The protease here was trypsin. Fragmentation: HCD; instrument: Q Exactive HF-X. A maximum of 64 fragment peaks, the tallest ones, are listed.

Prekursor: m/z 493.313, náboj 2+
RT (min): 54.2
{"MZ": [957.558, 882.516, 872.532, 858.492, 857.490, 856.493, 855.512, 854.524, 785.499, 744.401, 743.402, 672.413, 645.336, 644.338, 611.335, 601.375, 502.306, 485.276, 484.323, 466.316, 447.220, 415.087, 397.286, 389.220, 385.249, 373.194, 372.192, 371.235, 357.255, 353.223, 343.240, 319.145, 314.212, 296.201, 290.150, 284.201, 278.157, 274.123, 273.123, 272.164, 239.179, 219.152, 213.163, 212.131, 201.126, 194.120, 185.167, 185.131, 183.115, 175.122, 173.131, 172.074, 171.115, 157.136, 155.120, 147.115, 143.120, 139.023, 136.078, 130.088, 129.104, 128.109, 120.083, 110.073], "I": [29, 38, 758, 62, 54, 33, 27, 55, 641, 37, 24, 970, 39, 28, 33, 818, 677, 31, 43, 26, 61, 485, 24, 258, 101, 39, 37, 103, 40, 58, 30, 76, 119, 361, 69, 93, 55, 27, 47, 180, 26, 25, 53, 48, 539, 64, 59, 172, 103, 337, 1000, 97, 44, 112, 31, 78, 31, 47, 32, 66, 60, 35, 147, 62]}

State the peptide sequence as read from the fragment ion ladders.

The precursor sits at m/z 493.313 with charge 2+, so the neutral mass is 984.611 Da.

y fragments, read from the C-terminus, starting with one water and one proton (19.018):
y1 175.122: +156.104 = R
y2 290.150: +115.028 = D
y3 389.220: +99.070 = V
y4 502.306: +113.086 = L/I
y5 601.375: +99.069 = V
y6 672.413: +71.038 = A
y7 785.499: +113.086 = L/I
y8 872.532: +87.033 = S
Whole peptide (MH+) minus the last y ion: 113.09 = L/I

The b series goes from the N-terminus, and its starting value is a proton (1.007):
b2 201.126: +200.119 = a gap that may be L/I + S, or T + V (this step gives no order)
b3 314.212: +113.086 = L/I
b4 385.249: +71.037 = A
b5 484.323: +99.074 = V

Calculated mass 984.597 Da; matched peptide ISLAVLVDR. The steps do not tell L from I, so the letters chosen there are not shown by the ladders.

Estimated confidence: high, 99%
Ion assignments: int(AV-CO) 143.120; int(LA-CO) 157.136; int(AV) 171.115; a2 173.131; y1 175.122; b2-H2O 183.115; int(LA) 185.131; int(VL-CO) 185.167; b2 201.126; int(VL) 213.163; int(SLA) 272.164; y2-NH3 273.123; int(LAV) 284.201; y2 290.150; b3-H2O 296.201; b3 314.212; a4 357.255; int(SLAV) 371.235; y3-NH3 372.192; b4 385.249; y3 389.220; int(LAVL) 397.286; b5 484.323; y4-NH3 485.276; y4 502.306; y5 601.375; y6 672.413; y7 785.499; y8-H2O 854.524; y8-NH3 855.512; y8 872.532